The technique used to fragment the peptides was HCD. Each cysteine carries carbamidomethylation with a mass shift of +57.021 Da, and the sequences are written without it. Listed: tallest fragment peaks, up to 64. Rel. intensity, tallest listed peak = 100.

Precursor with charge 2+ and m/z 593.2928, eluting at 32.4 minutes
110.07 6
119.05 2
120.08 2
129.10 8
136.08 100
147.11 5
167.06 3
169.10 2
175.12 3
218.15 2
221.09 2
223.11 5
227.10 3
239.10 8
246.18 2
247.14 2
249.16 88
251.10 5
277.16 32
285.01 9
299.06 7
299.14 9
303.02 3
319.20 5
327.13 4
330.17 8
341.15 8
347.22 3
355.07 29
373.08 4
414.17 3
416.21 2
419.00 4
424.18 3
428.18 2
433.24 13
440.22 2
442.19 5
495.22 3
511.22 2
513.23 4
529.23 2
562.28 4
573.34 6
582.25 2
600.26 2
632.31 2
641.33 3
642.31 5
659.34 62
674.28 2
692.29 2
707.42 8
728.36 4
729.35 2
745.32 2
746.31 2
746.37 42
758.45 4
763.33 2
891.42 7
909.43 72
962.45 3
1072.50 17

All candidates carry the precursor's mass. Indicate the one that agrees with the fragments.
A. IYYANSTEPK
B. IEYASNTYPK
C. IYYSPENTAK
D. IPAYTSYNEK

C
Matched b and y ions: 6 for A, 2 for B, 12 for C and 2 for D.

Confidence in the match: confident, 99%
Ions assigned:
129.10,y1-H2O
136.08,imm Y
147.11,y1
218.15,y2
223.11,int. YS-CO
227.10,int. PE
249.16,a2
251.10,int. YS
277.16,b2
299.14,int. YY-CO
319.20,y3
327.13,int. YY
330.17,y6²⁺
341.15,int. PEN
414.17,int. YYS
416.21,y4-NH3
428.18,int. SPEN
433.24,y4
440.22,b3
442.19,int. PENT
513.23,int. PENTA
562.28,y5
641.33,y6-H2O
642.31,y6-NH3
659.34,y6
728.36,y7-H2O
729.35,y7-NH3
746.37,y7
891.42,y8-H2O
909.43,y8
1072.50,y9